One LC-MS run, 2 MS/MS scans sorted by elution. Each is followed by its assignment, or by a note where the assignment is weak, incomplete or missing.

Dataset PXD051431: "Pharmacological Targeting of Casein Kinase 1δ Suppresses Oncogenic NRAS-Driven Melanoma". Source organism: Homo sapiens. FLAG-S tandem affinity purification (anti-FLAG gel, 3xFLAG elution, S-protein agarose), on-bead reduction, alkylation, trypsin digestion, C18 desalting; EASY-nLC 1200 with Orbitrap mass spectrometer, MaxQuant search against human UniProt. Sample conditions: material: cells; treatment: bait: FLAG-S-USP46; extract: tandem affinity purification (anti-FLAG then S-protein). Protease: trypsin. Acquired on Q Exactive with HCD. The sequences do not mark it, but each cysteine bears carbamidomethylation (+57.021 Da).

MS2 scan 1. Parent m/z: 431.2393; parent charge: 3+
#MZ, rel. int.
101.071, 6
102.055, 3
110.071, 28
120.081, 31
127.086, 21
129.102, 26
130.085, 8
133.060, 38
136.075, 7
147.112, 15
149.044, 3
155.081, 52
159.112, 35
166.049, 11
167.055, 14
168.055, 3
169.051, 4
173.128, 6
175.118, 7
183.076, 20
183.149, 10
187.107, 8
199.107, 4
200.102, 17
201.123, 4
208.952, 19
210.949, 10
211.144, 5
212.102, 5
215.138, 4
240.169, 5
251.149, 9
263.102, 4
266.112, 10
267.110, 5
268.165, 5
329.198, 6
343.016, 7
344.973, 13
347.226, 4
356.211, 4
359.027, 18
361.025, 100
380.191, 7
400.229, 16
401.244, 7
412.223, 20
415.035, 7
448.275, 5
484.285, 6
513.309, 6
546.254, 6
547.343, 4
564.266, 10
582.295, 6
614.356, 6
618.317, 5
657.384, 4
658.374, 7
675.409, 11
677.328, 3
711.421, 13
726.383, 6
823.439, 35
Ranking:
1) KSDLHPTLPAGR - 0.65
Ions assigned:
- 110.07: immonium H
- 175.12: y1
- 199.11: b2-NH3
- 356.21: y7²⁺
- 400.23: y4
- 513.31: y5
- 614.36: y6
- 711.42: y7

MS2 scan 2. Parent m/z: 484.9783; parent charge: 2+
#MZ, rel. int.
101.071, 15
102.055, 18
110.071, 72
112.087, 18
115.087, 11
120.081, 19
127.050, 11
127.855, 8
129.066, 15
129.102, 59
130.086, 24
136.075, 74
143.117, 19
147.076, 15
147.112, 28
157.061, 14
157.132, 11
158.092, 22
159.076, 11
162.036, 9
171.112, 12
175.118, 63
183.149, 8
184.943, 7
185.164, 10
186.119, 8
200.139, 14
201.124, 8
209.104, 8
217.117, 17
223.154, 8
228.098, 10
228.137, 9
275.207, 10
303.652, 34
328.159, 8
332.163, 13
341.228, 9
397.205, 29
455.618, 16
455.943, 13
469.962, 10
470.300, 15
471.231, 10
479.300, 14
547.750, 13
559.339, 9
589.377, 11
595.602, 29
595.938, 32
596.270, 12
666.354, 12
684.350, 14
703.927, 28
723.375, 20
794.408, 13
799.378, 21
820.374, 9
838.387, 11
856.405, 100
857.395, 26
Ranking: unknown